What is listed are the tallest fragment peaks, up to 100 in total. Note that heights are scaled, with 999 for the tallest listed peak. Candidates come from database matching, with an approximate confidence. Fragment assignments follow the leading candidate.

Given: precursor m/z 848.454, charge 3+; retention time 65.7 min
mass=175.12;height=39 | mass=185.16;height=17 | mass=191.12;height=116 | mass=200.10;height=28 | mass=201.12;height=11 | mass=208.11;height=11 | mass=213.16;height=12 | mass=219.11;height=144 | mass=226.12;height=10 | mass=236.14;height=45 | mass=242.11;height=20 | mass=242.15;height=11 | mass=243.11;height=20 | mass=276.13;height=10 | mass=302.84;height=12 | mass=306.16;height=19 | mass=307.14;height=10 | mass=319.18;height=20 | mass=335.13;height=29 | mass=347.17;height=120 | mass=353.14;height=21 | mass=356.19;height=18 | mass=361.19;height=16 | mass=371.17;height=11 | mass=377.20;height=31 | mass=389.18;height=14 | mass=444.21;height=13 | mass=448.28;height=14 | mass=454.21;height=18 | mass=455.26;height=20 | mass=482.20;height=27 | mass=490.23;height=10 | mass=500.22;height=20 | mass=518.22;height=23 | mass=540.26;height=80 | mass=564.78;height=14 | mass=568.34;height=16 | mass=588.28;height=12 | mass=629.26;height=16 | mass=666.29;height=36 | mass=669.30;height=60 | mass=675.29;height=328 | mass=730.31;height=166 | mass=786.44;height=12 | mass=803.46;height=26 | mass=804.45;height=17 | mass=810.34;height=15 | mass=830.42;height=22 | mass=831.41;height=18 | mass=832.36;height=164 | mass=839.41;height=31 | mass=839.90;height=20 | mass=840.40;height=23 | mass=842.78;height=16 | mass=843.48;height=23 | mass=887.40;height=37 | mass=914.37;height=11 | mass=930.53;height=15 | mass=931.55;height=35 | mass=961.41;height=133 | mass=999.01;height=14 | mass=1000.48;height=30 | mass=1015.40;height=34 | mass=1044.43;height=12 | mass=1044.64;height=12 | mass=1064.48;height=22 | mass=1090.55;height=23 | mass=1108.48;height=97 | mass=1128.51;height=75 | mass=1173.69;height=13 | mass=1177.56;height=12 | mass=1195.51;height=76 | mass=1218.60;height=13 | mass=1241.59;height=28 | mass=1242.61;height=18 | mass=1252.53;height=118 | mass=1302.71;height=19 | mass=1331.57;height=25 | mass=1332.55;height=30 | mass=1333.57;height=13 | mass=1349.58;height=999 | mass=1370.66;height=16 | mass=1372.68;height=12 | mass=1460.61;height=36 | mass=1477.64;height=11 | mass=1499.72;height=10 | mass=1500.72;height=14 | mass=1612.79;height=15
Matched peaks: y4 (448.28) | y7 +QQV (803.46) | y8 +K (931.55) | y9 +L (1044.64) | y10 +E (1173.69) | y11 +E (1302.71) | b7 (887.40) | b7^2+ (444.21) | b8 +L (1000.48) | b9^2+ +Q (564.78) | b11 +LE (1370.66) | b12 +E (1499.72) | b13 +L (1612.79) | b16^2+ +KQQ (999.01) | y7-17 (786.44) | parent-17^3+ (842.78) | b12 isotope (1500.72)
Possible identities:
1) NMIREQDLQLEELKQQVSTLK: 90%
Modified residues: none; Molecular formula: C108H187N31O37S; Theoretical neutral mass: 2542.3425 Da; Matched intensity: 8%; Bonds covered: 10 of 20; Protein match: General vesicular transport factor p115 (Uso1, Q9Z1Z0); Species: Mus musculus; Precursor neutral mass: 2542.340 Da
Probably co-isolated: FAQPGSFEYEYAMR [z=2] - y1 (175.12) | b2 (219.11) | y2 (306.16) | b3 (347.17) | y3 (377.20) | y4 (540.26) | b6 (588.28) | y5 (669.30) | y6 (832.36) | y7 (961.41) | y8 (1108.48) | y9 (1195.51) | y10 (1252.53) | y11 (1349.58) | y12 (1477.64)

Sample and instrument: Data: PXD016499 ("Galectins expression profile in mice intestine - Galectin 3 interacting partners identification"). In terms of species, the sample is from Mus musculus. The study asks whether glycolipid- and galectin-driven (GL-Lect) endocytosis operates in mouse intestinal enterocytes. Galectins in jejunum enterocyte lysates were enriched with lactose beads and identified by MS. His-tagged galectin-3 bound to jejunum (versus PBS alone) was pulled down with Ni-NTA to identify its binding partners. Sample conditions: strain: C57BL/6; material: jejunum enterocytes. The proteins were cleaved with trypsin. Fragmentation method: HCD.